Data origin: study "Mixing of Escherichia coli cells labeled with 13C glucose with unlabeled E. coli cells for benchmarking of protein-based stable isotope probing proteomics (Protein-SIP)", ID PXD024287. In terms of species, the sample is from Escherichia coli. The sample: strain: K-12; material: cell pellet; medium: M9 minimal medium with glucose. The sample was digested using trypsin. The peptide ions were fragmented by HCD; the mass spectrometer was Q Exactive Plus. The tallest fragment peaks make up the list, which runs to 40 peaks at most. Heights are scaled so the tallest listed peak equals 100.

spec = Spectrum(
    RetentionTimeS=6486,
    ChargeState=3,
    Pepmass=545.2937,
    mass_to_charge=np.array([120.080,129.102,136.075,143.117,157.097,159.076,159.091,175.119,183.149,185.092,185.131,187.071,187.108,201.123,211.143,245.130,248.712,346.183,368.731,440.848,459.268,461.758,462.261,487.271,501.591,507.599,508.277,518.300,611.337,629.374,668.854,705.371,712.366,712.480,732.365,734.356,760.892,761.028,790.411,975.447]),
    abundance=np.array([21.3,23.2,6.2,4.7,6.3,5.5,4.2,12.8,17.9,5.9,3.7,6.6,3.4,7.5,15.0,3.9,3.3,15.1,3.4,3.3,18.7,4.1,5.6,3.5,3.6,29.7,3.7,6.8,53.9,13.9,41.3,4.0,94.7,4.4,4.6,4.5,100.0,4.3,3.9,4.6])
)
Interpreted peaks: no ion series assigned
Sequence: unassigned
Neutral mass: 1632.859 Da